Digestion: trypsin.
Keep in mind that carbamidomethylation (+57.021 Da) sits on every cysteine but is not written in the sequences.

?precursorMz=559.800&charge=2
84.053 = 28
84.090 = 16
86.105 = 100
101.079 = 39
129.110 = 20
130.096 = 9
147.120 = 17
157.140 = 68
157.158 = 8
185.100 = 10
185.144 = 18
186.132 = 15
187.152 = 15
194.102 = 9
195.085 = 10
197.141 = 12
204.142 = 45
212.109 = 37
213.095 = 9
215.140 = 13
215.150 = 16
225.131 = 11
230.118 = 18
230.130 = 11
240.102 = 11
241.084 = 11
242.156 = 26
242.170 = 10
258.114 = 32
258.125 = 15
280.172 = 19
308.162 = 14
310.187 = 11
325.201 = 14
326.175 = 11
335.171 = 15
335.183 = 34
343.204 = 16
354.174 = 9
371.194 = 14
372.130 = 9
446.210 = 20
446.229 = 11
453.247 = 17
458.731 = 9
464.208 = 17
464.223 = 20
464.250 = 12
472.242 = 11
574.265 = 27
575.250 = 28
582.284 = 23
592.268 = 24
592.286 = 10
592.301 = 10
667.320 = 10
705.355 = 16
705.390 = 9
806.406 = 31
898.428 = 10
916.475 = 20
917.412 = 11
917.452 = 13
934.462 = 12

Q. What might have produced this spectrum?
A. AIQTIQEMGK (high)

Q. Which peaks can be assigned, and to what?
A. 335.171: y3 | 464.223: y4 | 592.268: y5 | 705.355: y6 | 806.406: y7 | 934.462: y8 | 446.210: y4-18 | 574.265: y5-18 | 575.250: y5-17 | 917.452: y8-17 | 458.731: y8-18^2 | 898.428: b8-17

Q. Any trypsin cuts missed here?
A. No missed sites.

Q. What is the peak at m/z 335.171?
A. The ion y3 accounts for m/z 335.171: the last 3 residues (MGK), charge 1+.

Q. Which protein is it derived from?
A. Biotin carboxylase (accC, A0AAN1K069, Helicobacter pylori), residues 31 to 40; the same sequence is also encoded elsewhere (other genes: 33).